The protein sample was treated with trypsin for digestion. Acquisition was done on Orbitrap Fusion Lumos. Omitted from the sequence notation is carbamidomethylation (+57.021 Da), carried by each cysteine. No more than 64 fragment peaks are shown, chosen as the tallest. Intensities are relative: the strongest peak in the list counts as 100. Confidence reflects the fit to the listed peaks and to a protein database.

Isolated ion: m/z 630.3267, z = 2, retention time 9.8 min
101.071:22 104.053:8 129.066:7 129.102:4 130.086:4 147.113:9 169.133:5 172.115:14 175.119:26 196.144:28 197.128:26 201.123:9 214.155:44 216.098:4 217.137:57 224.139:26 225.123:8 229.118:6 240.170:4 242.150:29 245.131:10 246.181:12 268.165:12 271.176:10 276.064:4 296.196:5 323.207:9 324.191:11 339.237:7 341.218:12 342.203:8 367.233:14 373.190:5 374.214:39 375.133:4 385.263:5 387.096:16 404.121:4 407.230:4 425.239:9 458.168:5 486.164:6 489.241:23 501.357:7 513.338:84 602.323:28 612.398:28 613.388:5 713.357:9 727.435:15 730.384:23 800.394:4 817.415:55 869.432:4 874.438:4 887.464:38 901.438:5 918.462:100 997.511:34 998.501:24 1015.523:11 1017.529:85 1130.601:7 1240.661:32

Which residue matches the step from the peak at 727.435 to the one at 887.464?
The interval measures 160.029 and matches cysteine (C) with carbamidomethylation, residue mass 160.031.

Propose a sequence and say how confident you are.
MLQCDVPGIVK, firm

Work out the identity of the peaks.
513.338 is y(5); 217.137 is a(2); 887.464 is y(8); 997.511 is y(9)-H2O; 998.501 is y(9)-NH3; 101.071 is Imm-Q; 727.435 is y(7); 367.233 is internal VPGI; 268.165 is internal PGI; 246.181 is y(2); 1015.523 is y(9); 245.131 is b(2); 147.113 is y(1); 104.053 is Imm-M; 373.190 is b(3); 129.102 is y(1)-H2O; 375.133 is internal CDV; 404.121 is internal QCD; 130.086 is y(1)-NH3

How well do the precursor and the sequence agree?
From the calculated m/z, 630.3280, an error of -2.0 ppm follows.

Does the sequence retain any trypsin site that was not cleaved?
Missed cleavages: none.

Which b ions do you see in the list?
b2 and b3.

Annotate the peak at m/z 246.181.
That peak, m/z 246.181, is y(2): the last 2 residues (VK), charge 1+.